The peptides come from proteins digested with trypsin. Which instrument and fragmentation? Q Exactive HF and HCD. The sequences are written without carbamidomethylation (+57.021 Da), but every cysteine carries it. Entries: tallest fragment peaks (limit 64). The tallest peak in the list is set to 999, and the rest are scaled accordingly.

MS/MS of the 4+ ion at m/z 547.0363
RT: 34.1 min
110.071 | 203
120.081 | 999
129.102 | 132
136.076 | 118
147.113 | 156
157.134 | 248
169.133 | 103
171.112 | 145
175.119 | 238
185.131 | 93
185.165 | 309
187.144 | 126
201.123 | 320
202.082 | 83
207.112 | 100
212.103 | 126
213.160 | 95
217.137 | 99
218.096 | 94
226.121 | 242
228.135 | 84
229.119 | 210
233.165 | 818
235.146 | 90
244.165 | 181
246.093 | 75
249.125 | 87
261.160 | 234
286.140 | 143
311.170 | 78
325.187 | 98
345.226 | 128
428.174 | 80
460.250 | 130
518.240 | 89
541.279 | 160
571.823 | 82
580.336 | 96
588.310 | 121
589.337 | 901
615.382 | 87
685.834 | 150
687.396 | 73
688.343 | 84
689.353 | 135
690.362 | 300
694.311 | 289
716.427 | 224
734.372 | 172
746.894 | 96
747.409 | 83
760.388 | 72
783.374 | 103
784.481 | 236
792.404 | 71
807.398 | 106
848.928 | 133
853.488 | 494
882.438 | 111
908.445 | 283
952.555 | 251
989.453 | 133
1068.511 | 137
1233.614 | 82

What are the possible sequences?
* VEFLLNVHSSKDEVQN(deam)AVR, confident

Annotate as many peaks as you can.
175.119 -> y1 | 345.226 -> y3 | 460.250 -> y4 | 588.310 -> y5 | 1233.614 -> y11 | 685.834 -> y12 2+ | 792.404 -> y14 2+ | 848.928 -> y15 2+ | 229.119 -> b2 | 286.140 -> y5-NH3 2+ | 783.374 -> y14-H2O 2+ | 201.123 -> a2 | 110.071 -> imm. H | 120.081 -> imm. F

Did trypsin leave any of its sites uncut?
Yes, 1: after K11.

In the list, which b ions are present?
b2.

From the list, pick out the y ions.
y1, y3, y4, y5, y11, y12, y14 and y15.

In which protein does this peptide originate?
Collagen alpha-3(VI) chain (COL6A3, E1BB91), residues 1281 to 1299.